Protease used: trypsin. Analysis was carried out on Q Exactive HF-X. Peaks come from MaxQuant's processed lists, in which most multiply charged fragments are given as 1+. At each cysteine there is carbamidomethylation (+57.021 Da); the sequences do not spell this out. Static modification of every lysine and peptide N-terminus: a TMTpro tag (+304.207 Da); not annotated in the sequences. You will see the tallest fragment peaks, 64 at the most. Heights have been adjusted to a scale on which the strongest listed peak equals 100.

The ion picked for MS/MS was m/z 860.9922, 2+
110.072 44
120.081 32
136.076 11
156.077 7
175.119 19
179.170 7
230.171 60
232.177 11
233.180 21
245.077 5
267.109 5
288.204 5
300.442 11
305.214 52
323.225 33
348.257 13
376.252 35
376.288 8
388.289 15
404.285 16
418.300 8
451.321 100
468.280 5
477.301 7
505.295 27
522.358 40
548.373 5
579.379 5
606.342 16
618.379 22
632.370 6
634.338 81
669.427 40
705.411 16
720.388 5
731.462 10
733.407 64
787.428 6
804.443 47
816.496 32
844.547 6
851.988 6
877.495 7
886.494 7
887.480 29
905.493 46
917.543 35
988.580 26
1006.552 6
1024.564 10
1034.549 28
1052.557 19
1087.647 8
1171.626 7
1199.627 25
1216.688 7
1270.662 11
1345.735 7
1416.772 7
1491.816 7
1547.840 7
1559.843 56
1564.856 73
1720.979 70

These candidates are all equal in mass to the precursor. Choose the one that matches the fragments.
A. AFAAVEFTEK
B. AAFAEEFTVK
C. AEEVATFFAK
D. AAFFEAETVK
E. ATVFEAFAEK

Answer: C, AEEVATFFAK. Tally of matched b and y ions: 4 for A, 4 for B, 18 for C, 4 for D and 5 for E.

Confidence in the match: 0.99
Fragment assignments:
m/z 120.081: imm F
m/z 305.214: cleaved tag
m/z 348.257: a1
m/z 376.252: b1
m/z 451.321: y1
m/z 477.301: a2
m/z 505.295: b2
m/z 522.358: y2
m/z 606.342: a3
m/z 634.338: b3
m/z 669.427: y3
m/z 705.411: a4
m/z 733.407: b4
m/z 804.443: b5
m/z 816.496: y4
m/z 851.988: precursor-H2O++
m/z 877.495: a6
m/z 887.480: b6-H2O
m/z 905.493: b6
m/z 917.543: y5
m/z 988.580: y6
m/z 1024.564: a7
m/z 1034.549: b7-H2O
m/z 1052.557: b7
m/z 1087.647: y7
m/z 1171.626: a8
m/z 1199.627: b8
m/z 1216.688: y8
m/z 1270.662: b9
m/z 1345.735: y9
m/z 1720.979: precursor